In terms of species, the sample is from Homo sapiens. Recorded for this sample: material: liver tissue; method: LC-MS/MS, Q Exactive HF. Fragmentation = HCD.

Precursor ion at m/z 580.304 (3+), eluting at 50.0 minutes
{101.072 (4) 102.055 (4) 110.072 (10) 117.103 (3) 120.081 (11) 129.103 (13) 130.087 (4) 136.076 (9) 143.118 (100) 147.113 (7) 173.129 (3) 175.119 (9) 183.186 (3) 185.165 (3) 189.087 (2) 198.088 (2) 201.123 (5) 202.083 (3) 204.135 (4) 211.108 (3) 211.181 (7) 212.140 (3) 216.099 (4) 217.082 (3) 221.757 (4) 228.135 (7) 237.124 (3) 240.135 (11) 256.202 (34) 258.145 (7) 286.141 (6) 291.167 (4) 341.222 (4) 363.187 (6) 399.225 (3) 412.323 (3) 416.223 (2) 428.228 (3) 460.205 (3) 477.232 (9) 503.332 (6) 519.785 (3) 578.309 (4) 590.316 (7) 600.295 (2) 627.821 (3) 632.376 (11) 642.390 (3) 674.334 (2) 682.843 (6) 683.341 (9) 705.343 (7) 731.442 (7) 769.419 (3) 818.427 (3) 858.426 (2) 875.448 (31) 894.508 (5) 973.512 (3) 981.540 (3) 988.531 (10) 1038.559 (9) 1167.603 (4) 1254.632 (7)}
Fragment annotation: 175.119 is y(1); 503.332 is y(4); 632.376 is y(5); 731.442 is y(6); 894.508 is y(7); 981.540 is y(8); 1038.559 is y(9); 519.785 is y(9)^2; 1167.603 is y(10); 1254.632 is y(11); 627.821 is y(11)^2; 258.145 is b(3); 682.843 is y(12)-H2O^2; 240.135 is b(3)-H2O; 683.341 is b(7)-H2O; 341.222 is int IVQ; 101.072 is Q immonium; 102.055 is E immonium; 136.076 is Y immonium
Putative IDs:
1. GSIVQSEGSYVESLKR | 99%
Formula: C74H123N21O27 | Calculated mass: 1737.8897 Da | Protein: Rho guanine nucleotide exchange factor 10-like protein (ARHGEF10L, Q9HCE6) | Location: 322-337 | Protein's organism: Homo sapiens | Observed mass: 1737.890 Da | Stretches of unproven order: G1-I3, V4-Q5, S13-K15